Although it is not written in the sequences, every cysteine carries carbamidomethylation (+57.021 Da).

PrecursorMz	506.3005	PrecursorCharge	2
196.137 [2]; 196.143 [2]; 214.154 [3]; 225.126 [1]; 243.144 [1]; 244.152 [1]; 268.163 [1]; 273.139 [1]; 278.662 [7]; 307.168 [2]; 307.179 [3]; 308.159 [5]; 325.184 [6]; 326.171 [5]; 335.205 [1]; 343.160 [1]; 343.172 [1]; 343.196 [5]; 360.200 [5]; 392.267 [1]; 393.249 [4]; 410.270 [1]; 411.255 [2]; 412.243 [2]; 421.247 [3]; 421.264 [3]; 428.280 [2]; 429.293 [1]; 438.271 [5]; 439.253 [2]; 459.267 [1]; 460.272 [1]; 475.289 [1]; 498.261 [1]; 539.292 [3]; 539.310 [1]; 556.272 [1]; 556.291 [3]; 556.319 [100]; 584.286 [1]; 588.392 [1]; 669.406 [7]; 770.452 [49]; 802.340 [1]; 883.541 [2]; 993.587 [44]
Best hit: QITIPVAGGR [firm, 99%]
Modifications: none | Formula: C44H78N14O13 | Theoretical neutral mass: 1010.5873 Da | Precursor mass error: -0.8 ppm | Share of listed intensity explained: 69% | Bonds covered: 6 of 9 | Protein: Cation/multidrug efflux pump AcrB (acrB, A0A0H3CCS3) | Residues: 256-265 | Taxon: Caulobacter vibrioides | Measured neutral mass: 1010.586 Da | Order not fixed by the main ion series: A7-R10
Assigned peaks:
mz,ion
360.200,y4
459.267,y5
556.319,y6
278.662,y6(2+)
669.406,y7
335.205,y7(2+)
770.452,y8
883.541,y9
343.196,b3
343.172,y4-17
539.292,y6-17
225.126,b2-17
325.184,b3-18
326.171,b3-17
438.271,b4-18
439.253,b4-17
214.154,a2
268.163,int(PVA)

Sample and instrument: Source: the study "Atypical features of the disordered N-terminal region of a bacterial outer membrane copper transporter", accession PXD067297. Organism(s): Caulobacter vibrioides NA1000. The proteins had been digested by trypsin. The instrument used was timsTOF Pro.